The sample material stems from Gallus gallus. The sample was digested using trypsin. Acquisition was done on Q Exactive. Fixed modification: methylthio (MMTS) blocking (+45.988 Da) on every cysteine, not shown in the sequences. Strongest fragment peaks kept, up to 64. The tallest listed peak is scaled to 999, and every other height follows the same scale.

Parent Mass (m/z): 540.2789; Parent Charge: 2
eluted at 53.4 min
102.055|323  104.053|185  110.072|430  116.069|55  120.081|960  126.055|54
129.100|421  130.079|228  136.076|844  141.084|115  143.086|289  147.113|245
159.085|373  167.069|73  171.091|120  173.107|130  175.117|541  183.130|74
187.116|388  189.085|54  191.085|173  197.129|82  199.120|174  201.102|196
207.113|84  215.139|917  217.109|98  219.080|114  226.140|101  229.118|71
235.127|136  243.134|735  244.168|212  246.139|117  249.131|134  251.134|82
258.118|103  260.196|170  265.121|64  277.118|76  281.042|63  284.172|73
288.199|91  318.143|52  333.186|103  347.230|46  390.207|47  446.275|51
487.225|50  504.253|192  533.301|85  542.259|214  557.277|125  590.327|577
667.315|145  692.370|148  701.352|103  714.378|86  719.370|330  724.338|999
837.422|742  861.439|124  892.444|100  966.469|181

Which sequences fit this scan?
1. LEIGYNTNR - firm

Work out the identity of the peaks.
724.338 [y6] | 215.139 [a2] | 136.076 [imm. Y] | 837.422 [y7] | 243.134 [b2] | 175.117 [y1] | 102.055 [imm. E] | 504.253 [y4] | 966.469 [y8] | 667.315 [y5] | 487.225 [y4-NH3] | 390.207 [y3]